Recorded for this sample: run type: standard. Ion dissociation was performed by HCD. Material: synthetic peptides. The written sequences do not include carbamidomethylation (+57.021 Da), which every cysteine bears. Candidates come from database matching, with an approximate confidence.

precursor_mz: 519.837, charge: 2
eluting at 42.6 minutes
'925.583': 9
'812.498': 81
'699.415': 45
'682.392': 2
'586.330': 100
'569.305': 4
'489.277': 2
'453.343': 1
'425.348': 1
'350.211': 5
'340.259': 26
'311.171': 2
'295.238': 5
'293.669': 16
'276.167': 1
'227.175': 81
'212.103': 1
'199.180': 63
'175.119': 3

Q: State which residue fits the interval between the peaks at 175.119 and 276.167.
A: A gap of 101.048 fits threonine (T), residue mass 101.048.

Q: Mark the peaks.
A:
y1 175.119
a2 199.180
PN internal 212.103
b2 227.175
y2 276.167
y5^2+ 293.669
PNV internal 311.171
b3 340.259
y6^2+ 350.211
a4 425.348
b4 453.343
y4 489.277
y5-NH3 569.305
y5 586.330
y6-NH3 682.392
y6 699.415
y7 812.498
y8 925.583

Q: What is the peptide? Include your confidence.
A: ILILPNVTR
ID confidence: 0.99
Not ruled out: -

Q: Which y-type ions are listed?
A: y1, y2, y4, y5, y6, y7 and y8.